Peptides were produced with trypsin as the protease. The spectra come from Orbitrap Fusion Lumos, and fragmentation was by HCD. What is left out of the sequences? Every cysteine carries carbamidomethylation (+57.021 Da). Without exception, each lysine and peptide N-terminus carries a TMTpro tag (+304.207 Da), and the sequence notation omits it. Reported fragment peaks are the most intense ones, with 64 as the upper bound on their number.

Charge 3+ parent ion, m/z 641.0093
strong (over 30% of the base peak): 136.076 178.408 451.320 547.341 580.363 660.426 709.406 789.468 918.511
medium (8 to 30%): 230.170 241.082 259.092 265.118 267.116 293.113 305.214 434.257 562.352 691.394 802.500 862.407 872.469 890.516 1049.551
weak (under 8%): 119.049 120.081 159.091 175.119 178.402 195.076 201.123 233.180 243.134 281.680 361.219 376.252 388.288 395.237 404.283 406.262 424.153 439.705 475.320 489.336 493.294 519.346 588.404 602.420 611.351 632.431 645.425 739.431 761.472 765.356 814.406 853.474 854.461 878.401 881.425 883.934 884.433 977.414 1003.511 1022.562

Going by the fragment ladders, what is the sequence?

Given a precursor m/z of 641.0093 and a charge of 3+, the neutral mass equals 1920.006 Da.

y ladder (C-terminus first), start = water + proton (19.018):
y1 451.320: +432.302 = K(+304.21)
y2 580.363: +129.043 = E
y3 709.406: +129.043 = E
y4 872.469: +163.063 = Y
y5 1003.511: +131.042 = M
Interval from the last y ion to the full peptide (MH+): 917.50 = residues not identified by this step

b fragments, read from the N-terminus, starting with one proton (1.007):
b1 434.257: +433.250 = E with the terminal +304.21
b2 547.341: +113.084 = L/I
b3 660.426: +113.085 = L/I
b4 789.468: +129.042 = E
b5 918.511: +129.043 = E
b6 1049.551: +131.040 = M

matched_peptide = ELLEEMYEEK; calculated_mass = 1920.005 Da. The ladders do not distinguish L from I.

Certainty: 99%
Assigned peaks: 451.320 y1, 580.363 y2, 709.406 y3, 872.469 y4, 1003.511 y5, 434.257 b1, 547.341 b2, 660.426 b3, 789.468 b4, 918.511 b5, 1049.551 b6, 562.352 y2-H2O, 281.680 y2-H2O(2+), 691.394 y3-H2O, 854.461 y4-H2O, 406.262 a1, 519.346 a2, 632.431 a3, 761.472 a4, 890.516 a5, 241.082 EE-H2O internal, 243.134 LE internal, 259.092 EE internal, 265.118 YE-CO internal, 293.113 YE internal, 424.153 EMY internal, 136.076 Imm-Y, 305.214 cleaved tag